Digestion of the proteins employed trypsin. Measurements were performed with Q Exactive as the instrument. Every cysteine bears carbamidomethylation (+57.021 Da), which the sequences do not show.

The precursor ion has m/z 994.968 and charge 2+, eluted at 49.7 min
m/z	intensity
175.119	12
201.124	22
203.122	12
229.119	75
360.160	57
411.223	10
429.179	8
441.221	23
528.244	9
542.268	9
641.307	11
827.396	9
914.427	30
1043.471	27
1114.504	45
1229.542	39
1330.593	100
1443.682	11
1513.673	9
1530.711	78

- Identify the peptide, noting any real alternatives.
  - VEMVSITDAESSVAEHER [0.99]

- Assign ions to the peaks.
  y12 (1330.593), y14 (1530.711), b2 (229.119), b3 (360.160), y10 (1114.504), y11 (1229.542), y8 (914.427), y9 (1043.471), y3 (441.221), a2 (201.124), y1 (175.119), y13 (1443.682), y5 (641.307), y14-NH3 (1513.673), b5-H2O (528.244), y7 (827.396)

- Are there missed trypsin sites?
  There are none.

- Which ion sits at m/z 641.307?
  m/z 641.307 = y5; the last 5 residues (AEHER), charge 1+.

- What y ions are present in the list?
  y1, y3, y5, y7, y8, y9, y10, y11, y12, y13 and y14.